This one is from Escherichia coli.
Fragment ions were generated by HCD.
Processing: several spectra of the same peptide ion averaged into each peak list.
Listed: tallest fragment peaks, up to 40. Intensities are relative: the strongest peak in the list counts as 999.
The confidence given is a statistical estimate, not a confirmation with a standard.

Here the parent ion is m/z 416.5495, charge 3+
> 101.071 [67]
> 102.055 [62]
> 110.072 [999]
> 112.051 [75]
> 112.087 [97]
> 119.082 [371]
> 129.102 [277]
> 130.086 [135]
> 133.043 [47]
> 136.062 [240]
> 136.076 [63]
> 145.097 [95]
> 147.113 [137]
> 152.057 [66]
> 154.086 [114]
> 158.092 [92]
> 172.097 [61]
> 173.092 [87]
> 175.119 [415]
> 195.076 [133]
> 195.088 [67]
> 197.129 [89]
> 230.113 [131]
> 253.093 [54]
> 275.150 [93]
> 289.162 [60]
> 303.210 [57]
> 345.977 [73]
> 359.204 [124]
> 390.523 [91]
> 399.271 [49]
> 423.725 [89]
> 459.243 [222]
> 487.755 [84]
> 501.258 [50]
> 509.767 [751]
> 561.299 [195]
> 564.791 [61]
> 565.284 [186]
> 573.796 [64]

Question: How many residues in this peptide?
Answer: Number of residues: 11.

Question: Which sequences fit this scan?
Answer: TQTAERPSTTR
Chance of being right: 99%
Competing matches: -

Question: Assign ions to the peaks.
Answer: y1 175.119 | y5 561.299 | y6²⁺ 359.204 | y7²⁺ 423.725 | y8²⁺ 459.243 | y9²⁺ 509.767 | y10²⁺ 573.796 | b2 230.113 | y1-NH3 158.092 | y9-NH3²⁺ 501.258 | y10-H2O²⁺ 564.791 | y10-NH3²⁺ 565.284 | immonium Q 101.071 | immonium E 102.055 | immonium R-NH3 112.087